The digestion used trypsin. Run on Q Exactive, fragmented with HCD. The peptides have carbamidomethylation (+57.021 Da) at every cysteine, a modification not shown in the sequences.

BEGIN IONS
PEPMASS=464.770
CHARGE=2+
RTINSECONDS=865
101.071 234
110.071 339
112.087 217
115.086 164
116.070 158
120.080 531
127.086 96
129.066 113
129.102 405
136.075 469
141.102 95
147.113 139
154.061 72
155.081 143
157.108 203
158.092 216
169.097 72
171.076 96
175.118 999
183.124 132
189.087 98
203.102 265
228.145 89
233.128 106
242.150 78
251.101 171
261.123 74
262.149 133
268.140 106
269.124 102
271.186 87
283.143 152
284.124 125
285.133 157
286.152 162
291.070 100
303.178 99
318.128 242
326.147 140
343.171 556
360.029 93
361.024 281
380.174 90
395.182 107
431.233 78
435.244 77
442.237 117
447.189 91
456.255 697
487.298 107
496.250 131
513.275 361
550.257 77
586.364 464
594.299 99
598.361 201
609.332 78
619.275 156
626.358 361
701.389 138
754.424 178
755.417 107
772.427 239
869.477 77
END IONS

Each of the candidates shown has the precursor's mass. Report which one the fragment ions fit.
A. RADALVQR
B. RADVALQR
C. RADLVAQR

It's B: RADVALQR. Matching b and y ions: 9 for A, 12 for B and 10 for C.

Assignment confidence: 99%
Labelled peaks:
175.118  y(1)
456.255  p-NH3(2+)
343.171  b(3)
586.364  y(5)
513.275  b(5)
626.358  b(6)
772.427  y(7)
101.071  imm(Q)
112.087  imm(R-NH3)
158.092  y(1)-NH3
157.108  y(1)-H2O
598.361  a(6)
754.424  b(7)
286.152  y(2)-NH3
326.147  b(3)-NH3
701.389  y(6)
496.250  b(5)-NH3
442.237  b(4)
487.298  y(4)
303.178  y(2)
228.145  b(2)
609.332  b(6)-NH3
242.150  int LQ